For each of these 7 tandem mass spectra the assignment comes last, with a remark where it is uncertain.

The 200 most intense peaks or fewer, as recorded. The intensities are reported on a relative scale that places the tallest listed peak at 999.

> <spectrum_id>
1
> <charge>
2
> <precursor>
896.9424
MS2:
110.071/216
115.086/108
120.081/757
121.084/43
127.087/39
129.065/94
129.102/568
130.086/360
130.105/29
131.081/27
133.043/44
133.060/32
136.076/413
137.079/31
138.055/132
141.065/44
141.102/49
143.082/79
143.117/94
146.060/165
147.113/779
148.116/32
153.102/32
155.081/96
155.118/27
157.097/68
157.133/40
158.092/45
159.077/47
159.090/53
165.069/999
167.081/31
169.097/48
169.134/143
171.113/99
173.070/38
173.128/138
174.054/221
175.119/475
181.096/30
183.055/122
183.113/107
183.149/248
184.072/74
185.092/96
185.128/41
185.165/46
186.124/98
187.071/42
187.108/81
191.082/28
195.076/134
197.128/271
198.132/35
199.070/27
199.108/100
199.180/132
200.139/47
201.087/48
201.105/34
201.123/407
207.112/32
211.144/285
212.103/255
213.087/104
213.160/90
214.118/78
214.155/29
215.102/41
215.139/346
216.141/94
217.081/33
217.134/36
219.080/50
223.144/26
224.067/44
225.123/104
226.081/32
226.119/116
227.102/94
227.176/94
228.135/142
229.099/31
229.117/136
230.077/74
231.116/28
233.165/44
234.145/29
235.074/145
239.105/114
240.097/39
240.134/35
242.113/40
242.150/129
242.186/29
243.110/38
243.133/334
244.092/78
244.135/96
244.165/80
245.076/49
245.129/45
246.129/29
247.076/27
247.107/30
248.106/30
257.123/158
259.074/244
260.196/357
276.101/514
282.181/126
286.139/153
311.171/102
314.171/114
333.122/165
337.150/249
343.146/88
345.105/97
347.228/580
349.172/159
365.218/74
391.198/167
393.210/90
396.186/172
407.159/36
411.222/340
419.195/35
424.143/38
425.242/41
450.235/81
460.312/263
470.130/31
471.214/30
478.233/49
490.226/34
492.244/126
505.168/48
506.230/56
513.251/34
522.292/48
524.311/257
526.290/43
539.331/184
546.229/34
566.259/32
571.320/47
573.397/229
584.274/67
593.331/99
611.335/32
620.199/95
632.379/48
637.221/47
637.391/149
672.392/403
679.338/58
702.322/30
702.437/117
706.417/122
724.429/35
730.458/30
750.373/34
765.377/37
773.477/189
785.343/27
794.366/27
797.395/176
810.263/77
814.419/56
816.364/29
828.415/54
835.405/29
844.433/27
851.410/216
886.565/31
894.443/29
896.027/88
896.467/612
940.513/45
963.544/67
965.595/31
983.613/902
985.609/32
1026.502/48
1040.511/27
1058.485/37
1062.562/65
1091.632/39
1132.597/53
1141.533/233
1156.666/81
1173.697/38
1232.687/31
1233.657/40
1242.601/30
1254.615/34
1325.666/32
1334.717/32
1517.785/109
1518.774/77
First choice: M(ox)QGGDDW(kyn)PLAEIISIK
Probability: 0.90
Calculated monoisotopic mass: 1791.8713 Da
Error: -0.6 ppm
Bonds covered: 13 of 15
Assignments: y1-H2O 129.10, y1-NH3 130.09, y1-H2O 13C 130.11, y1 147.11, y1 13C 148.12, Imm-W 159.09, b2-CH4SO 212.10, int. GGD 230.08, y2-H2O 242.19, int. QGG 243.11, a2 248.11, b2-NH3 259.07, y2 260.20, b2 276.10, int. PLA 282.18, int. LAE 314.17, b3 333.12, int. GGDD 345.11, y3 347.23, int. PLAE 411.22, y4 460.31, b5 505.17, int. PLAEI 524.31, y5 573.40, b6 620.20, int. PLAEII 637.39, y6 702.44, y7 773.48, y15-H2O++ 814.42, y8 886.57, y9-H2O 965.60, y9 983.61, y10-NH3 1156.67, y10 1173.70, y14 1517.79

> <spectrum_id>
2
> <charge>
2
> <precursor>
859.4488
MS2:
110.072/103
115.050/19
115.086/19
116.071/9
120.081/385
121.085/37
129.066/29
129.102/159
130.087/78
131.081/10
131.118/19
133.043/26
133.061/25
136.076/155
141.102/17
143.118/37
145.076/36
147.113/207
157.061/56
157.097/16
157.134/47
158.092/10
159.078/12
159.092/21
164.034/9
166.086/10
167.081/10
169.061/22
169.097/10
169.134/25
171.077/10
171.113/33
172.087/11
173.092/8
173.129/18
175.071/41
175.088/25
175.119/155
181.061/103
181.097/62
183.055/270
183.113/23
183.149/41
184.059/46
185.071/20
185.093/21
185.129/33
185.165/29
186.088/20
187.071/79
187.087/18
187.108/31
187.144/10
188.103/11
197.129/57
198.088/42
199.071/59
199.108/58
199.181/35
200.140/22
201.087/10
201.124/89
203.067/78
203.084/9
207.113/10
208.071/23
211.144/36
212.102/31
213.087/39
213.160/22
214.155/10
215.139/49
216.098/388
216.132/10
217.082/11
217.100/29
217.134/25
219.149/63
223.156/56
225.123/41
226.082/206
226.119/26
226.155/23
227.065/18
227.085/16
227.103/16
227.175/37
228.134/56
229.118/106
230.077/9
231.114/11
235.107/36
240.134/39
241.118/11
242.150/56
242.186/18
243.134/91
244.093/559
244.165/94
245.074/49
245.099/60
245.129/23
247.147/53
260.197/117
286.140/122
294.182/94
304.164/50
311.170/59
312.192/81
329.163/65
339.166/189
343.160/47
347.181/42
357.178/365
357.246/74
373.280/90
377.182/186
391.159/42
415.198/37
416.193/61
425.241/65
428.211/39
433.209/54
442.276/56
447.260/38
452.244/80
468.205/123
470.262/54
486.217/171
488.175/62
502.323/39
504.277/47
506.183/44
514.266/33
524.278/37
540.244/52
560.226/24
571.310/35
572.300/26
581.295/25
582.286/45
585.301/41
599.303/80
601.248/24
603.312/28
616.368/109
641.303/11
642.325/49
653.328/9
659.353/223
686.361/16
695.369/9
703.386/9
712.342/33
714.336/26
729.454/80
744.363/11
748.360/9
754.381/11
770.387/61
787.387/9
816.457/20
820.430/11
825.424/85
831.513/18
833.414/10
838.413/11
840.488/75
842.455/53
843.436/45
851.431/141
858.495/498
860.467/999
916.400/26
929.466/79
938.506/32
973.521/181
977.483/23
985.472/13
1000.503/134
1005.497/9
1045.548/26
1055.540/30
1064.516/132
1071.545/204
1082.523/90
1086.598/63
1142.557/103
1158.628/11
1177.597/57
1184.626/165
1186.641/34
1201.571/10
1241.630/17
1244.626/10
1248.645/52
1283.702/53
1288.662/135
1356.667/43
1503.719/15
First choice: ENLLAISW(kyn)QPGNFPK
Probability: 0.90
Calculated monoisotopic mass: 1716.8835 Da
Error: -0.3 ppm
Bonds covered: 9 of 14
Assignments: Imm-F 120.08, Imm-F 13C 121.09, y1-H2O 129.10, y1-NH3 130.09, y1 147.11, Imm-W 159.09, a2 216.10, a2 13C 217.10, b2-H2O 226.08, y2-H2O 226.16, b2-NH3 227.07, b2 244.09, y2 244.17, b2 13C 245.10, b3-H2O 339.17, b3 357.18, int. W(kyn)QP 416.19, b4 470.26, y6-NH3 642.33, y6 659.35, y7-NH3 770.39, y8 977.48, y9 1064.52, y10 1177.60, y11 1248.65

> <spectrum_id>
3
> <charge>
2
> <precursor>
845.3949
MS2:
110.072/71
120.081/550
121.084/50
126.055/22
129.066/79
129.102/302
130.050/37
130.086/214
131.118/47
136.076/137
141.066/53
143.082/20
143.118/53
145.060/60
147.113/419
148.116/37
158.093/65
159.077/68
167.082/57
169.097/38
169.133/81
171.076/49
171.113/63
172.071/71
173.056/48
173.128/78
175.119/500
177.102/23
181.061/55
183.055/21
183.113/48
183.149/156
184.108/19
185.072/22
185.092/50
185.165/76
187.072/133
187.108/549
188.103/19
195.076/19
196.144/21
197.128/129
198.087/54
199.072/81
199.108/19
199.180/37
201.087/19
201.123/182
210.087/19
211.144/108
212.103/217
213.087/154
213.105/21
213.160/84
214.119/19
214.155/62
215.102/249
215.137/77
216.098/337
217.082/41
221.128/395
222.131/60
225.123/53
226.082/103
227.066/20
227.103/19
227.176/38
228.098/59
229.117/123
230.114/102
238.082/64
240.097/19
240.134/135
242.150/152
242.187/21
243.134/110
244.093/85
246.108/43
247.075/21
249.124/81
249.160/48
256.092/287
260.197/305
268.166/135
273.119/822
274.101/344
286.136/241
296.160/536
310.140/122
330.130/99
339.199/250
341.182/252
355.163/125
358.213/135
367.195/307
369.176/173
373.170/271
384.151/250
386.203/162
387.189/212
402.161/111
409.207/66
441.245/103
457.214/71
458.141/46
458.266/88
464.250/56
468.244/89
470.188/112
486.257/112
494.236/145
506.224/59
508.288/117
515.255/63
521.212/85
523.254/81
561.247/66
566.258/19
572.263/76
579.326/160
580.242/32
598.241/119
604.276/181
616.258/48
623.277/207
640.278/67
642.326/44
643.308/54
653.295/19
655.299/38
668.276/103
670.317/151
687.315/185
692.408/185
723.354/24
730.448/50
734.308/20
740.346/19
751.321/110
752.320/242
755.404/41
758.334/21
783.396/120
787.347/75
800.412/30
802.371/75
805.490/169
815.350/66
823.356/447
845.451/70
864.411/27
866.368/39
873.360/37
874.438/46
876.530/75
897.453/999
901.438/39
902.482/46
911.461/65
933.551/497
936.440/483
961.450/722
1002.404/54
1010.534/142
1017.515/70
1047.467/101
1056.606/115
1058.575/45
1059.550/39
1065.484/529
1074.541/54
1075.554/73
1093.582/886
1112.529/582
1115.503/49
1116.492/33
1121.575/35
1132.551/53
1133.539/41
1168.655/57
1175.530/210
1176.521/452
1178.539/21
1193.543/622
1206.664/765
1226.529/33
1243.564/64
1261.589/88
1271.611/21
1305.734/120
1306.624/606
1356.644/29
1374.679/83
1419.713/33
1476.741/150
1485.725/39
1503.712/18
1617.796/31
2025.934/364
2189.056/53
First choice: DVDGTQIPIM(ox)M(diox)FFK
Probability: 0.40
Other candidates: other (0.60)
Assignments: Imm-F 120.08, Imm-F 13C 121.08, y1-H2O 129.10, y1-NH3 130.09, y1 147.11, y1 13C 148.12, a2 187.11, b2 215.10, b3 330.13, y3 441.25, b5-H2O 470.19, b6-H2O 598.24, y4 604.28, b6 616.26, y5-CH4SO 687.32, y5 751.32, y7-CH4SO 897.45, y7 961.45, y8-CH4SO 1010.53, y8 1074.54

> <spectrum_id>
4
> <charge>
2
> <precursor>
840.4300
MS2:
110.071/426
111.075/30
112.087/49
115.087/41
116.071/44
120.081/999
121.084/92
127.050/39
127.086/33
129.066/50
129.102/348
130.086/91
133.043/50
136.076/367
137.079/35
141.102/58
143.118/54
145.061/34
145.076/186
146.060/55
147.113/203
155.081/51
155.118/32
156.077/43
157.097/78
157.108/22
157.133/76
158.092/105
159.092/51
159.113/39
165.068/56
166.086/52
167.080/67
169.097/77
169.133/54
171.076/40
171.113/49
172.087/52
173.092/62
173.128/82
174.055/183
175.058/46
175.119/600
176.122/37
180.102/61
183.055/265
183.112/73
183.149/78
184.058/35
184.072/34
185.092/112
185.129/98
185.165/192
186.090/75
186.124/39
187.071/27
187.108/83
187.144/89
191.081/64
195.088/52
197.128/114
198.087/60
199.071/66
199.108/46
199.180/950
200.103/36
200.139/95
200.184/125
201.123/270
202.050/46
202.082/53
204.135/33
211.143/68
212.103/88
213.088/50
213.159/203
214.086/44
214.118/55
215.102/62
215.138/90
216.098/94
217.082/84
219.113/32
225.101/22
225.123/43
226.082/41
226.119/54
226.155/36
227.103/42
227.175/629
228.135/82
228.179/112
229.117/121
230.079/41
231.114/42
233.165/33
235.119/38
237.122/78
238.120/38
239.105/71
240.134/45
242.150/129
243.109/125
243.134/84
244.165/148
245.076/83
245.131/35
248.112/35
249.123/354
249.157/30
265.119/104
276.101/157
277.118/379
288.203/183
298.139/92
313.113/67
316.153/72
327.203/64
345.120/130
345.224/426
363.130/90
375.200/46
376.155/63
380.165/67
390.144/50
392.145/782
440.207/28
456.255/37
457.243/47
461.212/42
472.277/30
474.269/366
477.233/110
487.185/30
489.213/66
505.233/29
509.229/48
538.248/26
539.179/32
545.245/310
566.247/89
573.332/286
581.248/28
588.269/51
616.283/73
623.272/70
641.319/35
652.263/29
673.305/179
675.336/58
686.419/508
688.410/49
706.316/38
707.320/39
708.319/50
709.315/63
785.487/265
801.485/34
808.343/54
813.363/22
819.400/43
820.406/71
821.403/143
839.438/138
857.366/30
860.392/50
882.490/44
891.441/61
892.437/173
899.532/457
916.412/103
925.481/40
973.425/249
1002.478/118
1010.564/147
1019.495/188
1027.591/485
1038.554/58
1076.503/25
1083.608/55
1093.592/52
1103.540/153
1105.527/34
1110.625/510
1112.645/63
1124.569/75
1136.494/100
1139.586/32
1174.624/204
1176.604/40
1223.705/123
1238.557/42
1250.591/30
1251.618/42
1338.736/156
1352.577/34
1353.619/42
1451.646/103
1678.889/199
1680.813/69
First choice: FEDIM(ox)QNVLVEGLR isolated at M+1
Probability: 0.99
Calculated monoisotopic mass: 1677.8396 Da
Bonds covered: 12 of 13
Assignments: Imm-R-NH3 112.09, Imm-F 120.08, Imm-F 13C 121.08, y1-H2O 157.11, y1-NH3 158.09, y1 175.12, y1 13C 176.12, a2 249.12, b2 277.12, y2 288.20, int. NVL 327.20, y3 345.22, int. DIM(ox) 376.16, int. M(ox)QN 390.14, b3 392.15, y4-H2O 456.26, y4-NH3 457.24, y4 474.27, a4 477.23, int. M(ox)QNV 489.21, b4 505.23, y5 573.33, b5-CH4SO 588.27, b5 652.26, y6 686.42, y7 785.49, y8 899.53, y9-NH3 1010.56, y9 1027.59, y10-CH4SO 1110.63, y10 1174.62, y11-CH4SO 1223.71, y12-CH4SO 1338.74

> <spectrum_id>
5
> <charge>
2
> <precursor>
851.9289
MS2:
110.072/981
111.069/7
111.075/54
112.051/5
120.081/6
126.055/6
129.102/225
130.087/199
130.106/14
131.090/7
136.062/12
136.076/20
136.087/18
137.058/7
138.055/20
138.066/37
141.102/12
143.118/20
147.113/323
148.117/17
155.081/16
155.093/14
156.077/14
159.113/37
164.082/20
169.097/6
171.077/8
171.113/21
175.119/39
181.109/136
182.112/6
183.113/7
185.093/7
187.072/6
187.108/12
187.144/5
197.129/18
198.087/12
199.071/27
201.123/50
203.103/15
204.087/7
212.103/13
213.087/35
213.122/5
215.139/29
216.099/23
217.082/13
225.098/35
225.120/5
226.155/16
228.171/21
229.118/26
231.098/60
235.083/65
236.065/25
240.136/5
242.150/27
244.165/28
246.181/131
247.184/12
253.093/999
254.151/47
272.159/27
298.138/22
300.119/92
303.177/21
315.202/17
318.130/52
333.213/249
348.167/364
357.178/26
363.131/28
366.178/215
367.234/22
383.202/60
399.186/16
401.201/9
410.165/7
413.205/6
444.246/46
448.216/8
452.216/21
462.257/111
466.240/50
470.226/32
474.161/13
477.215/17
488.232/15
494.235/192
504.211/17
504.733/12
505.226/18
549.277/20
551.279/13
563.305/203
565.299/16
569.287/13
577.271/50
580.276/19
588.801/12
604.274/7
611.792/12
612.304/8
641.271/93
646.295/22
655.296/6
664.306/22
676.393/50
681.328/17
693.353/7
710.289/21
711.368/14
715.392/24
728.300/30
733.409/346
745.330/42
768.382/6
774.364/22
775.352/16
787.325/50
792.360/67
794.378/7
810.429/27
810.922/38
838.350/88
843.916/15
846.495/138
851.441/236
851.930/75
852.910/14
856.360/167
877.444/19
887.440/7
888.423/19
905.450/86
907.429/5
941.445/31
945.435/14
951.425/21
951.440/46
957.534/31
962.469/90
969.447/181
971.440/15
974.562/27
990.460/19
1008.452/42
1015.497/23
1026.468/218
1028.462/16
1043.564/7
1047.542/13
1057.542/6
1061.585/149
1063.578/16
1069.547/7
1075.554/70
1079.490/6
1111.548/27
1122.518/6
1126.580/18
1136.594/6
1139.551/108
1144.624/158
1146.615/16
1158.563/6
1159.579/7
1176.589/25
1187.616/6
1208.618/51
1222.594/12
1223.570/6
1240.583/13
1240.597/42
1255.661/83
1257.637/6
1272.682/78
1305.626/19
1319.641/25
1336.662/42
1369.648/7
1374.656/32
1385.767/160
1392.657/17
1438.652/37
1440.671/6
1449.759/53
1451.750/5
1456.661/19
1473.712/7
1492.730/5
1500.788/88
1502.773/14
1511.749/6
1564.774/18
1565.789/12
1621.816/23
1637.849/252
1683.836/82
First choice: HDLQM(ox)SQIGLTESVK isolated at M+1
Probability: 0.99
Calculated monoisotopic mass: 1700.8403 Da
Bonds covered: 13 of 14
Assignments: Imm-H 110.07, Imm-H 13C 111.08, y1-H2O 129.10, y1-NH3 130.09, y1-H2O 13C 130.11, y1-NH3 13C 131.09, int. IG-CO 143.12, y1 147.11, y1 13C 148.12, int. SV-CO 159.11, int. SV-H2O 169.10, int. IG 171.11, int. SV 187.11, int. LT-CO 187.14, int. LT-H2O 197.13, int. SQ-H2O 198.09, int. ES-H2O 199.07, int. DL-CO 201.12, int. TE-CO 203.10, int. TE-H2O 213.09, int. LT 215.14, int. SQ 216.10, int. ES 217.08, a2 225.10, y2-H2O 228.17, int. DL 229.12, int. TE 231.10, b2-H2O 235.08, int. LQ 242.15, y2 246.18, y2 13C 247.18, b2 253.09, int. GLT-H2O 254.15, int. GLT 272.16, int. TES-H2O 300.12, y3-H2O 315.20, int. TES 318.13, y3 333.21, b3-H2O 348.17, int. DLQ 357.18, int. QM(ox)S 363.13, b3 366.18, int. GLTE 401.20, y4-H2O 444.25, y4 462.26, a4 466.24, b4 494.24, int. DLQM(ox) 504.21, b9-H2O++ 504.73, b9-NH3++ 505.23, y5 563.31, b5-CH4SO 577.27, b11-H2O++ 611.79, b5 641.27, b6-CH4SO 664.31, y6 676.39, b6-H2O 710.29, y7-H2O 715.39, b6 728.30, y7 733.41, b7-CH4SO 792.36, b7-H2O 838.35, y8 846.50, b7 856.36, b8-CH4SO 905.45, a8 941.45, b8-H2O 951.44, y9-NH3 957.53, b9-CH4SO 962.47, b8 969.45, b9-H2O 1008.45, b9 1026.47, y10-H2O 1043.56, y10 1061.59, b10-CH4SO 1075.55, b10-NH3 1122.52, b10 1139.55, y11-CH4SO 1144.62, y11 1208.62, b11-H2O 1222.59, b11-NH3 1223.57, b11 1240.60, y12-CH4SO 1272.68, y12-NH3 1319.64, b12 1369.65, y13-CH4SO 1385.77, b13-H2O 1438.65, y13 1449.76, y14-CH4SO 1500.79

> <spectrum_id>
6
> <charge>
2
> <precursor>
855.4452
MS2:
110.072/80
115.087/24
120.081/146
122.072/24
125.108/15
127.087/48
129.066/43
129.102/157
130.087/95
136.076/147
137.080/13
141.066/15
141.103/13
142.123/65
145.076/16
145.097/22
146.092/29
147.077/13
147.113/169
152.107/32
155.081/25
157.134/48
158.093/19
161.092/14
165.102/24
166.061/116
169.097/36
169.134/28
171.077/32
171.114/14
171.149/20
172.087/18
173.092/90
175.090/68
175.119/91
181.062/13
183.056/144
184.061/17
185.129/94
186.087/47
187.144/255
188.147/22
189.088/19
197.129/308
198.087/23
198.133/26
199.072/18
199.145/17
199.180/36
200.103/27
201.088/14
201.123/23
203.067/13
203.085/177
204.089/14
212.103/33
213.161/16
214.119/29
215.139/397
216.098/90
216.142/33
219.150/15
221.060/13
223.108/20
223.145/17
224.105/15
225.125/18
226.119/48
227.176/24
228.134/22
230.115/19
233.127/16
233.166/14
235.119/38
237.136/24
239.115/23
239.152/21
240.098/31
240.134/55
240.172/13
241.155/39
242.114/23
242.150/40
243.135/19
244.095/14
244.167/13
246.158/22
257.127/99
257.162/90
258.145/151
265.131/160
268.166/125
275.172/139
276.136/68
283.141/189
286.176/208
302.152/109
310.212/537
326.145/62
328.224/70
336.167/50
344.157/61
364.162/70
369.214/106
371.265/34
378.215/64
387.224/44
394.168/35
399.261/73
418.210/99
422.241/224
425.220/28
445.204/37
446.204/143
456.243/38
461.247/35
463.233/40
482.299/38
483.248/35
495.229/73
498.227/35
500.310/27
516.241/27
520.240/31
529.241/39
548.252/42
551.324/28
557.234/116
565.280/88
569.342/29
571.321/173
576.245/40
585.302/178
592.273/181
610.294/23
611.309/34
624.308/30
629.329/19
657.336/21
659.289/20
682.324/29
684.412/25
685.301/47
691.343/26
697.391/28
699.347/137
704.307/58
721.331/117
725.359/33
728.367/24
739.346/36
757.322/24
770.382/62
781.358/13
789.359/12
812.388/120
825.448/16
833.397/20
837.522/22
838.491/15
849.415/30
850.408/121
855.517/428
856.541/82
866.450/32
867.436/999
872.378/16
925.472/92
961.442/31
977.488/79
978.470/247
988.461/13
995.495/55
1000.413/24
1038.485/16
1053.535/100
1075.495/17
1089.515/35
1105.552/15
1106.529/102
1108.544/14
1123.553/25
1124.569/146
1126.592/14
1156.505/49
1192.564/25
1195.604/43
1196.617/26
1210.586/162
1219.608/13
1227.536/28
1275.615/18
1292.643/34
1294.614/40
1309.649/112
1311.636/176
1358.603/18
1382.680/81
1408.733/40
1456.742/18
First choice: AMVVNAAQLSTYSQAR
Probability: 0.90
Calculated monoisotopic mass: 1708.8567 Da
Error: +11.2 ppm
Bonds covered: 13 of 15
Assignments: Imm-Y 136.08, Imm-Y 13C 137.08, y1-NH3 158.09, a2 175.09, y1 175.12, b2 203.09, b2 13C 204.09, y2 246.16, b3 302.15, y4 461.25, y5 624.31, b7 657.34, y6 725.36, y7 812.39, y8 925.47, y9 1053.54, y10 1124.57, y11 1195.60, y11 13C 1196.62, y12 1309.65

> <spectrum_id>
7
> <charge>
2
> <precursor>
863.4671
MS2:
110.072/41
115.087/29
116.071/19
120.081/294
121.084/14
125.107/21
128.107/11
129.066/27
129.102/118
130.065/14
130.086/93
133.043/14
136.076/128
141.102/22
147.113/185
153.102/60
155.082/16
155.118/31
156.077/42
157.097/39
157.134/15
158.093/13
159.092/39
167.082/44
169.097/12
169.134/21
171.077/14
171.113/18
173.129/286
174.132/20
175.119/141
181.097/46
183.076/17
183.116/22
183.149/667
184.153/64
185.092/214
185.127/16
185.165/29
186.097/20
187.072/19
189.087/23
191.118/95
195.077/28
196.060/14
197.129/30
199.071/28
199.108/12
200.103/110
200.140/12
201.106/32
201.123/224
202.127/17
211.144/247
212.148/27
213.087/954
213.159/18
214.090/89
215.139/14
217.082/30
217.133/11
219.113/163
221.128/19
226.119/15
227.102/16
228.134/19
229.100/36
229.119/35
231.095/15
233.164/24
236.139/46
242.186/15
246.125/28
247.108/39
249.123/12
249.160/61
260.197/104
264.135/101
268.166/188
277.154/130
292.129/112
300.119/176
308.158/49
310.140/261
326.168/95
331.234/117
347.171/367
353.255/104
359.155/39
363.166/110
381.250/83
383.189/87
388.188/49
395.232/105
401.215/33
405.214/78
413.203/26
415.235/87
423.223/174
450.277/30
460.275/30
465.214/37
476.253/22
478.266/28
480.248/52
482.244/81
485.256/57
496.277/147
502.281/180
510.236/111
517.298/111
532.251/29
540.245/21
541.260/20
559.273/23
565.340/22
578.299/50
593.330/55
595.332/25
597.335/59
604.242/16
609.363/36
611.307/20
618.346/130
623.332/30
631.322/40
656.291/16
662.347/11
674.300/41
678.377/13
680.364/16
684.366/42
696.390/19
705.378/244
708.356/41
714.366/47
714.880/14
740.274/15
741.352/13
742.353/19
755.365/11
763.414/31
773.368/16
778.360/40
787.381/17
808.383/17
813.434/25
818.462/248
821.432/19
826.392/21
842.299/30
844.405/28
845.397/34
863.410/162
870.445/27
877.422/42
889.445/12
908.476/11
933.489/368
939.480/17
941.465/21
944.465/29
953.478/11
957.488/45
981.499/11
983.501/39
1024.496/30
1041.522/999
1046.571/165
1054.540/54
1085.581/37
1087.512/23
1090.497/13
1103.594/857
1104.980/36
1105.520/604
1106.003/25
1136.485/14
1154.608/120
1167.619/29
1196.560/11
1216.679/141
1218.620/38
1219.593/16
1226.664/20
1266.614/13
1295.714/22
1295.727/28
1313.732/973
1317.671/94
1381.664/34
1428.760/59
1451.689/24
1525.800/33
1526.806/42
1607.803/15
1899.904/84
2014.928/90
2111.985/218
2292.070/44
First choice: LSPDPIGLDLSTGEAIK
Probability: 0.99
Calculated monoisotopic mass: 1724.9196 Da
Error: +0.0 ppm
Bonds covered: 15 of 16
Assignments: y1-H2O 129.10, y1-NH3 130.09, y1 147.11, a2 173.13, a2 13C 174.13, b2 201.12, b2 13C 202.13, y2-H2O 242.19, y2 260.20, int. PIG 268.17, int. SPD 300.12, int. PDP 310.14, y3 331.23, int. TGEA 359.16, int. PIGL 381.25, b4 413.20, int. PDPI 423.22, y4 460.28, int. PDPIG 480.25, int. PIGLD 496.28, y5 517.30, int. PDPIGL 593.33, int. PIGLDL 609.36, y6 618.35, b7-H2O 662.35, b7 680.36, y7 705.38, y14++ 714.88, y15++ 763.41, y8 818.46, b9 908.48, y9 933.49, y10 1046.57, y11-H2O 1085.58, y11 1103.59, y12 1216.68, y13-H2O 1295.73, y13 1313.73, y14 1428.76, y15 1525.80, y15 13C 1526.81

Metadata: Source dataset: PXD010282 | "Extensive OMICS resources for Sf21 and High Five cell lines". The study covers Spodoptera frugiperda and Trichoplusia ni. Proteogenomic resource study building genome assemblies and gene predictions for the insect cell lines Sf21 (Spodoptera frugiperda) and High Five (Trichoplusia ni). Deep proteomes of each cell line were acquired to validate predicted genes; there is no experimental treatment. Protease for the digest: trypsin. The peak lists were processed by MaxQuant, which moves fragments of known charge to their 1+ m/z.